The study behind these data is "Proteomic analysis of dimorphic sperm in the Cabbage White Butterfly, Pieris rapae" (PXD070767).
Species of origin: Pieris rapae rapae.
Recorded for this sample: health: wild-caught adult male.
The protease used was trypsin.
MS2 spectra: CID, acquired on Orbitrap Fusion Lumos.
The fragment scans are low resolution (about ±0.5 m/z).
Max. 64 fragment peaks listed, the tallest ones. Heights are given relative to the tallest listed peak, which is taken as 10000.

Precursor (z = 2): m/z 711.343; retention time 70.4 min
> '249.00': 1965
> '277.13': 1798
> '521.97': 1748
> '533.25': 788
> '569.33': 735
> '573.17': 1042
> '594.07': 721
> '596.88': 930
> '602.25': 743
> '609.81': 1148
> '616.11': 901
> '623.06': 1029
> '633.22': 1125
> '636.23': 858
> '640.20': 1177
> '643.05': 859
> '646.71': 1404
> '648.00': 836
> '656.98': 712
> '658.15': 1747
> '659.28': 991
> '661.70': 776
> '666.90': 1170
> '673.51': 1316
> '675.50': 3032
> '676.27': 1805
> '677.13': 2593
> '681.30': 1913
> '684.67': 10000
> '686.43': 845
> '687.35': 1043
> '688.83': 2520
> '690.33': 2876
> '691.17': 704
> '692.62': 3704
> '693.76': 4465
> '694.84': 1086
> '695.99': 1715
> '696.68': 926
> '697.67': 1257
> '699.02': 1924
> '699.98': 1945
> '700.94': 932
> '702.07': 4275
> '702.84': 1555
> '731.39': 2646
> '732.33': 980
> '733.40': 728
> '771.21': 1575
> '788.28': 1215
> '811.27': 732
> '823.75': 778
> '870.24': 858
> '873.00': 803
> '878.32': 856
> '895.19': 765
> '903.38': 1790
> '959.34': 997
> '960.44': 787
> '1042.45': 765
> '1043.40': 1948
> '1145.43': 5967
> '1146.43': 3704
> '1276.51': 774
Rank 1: FEGEDLNEDILK
Estimated probability: 0.90
Also possible: n/a
Matched intensity: 22%; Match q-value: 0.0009; Neutral mass: 1420.671 Da; Order not shown by the fragments: F1-E2, G3-E4, D5-L6, N7-K12
Interpreted peaks: 249.00 (a2); 277.13 (b2); 702.07 (precursor-H2O²⁺); 731.39 (y6); 732.33 (y6 iso1); 788.28 (b7-NH3); 959.34 (y8); 1145.43 (y10); 1146.43 (y10 iso1)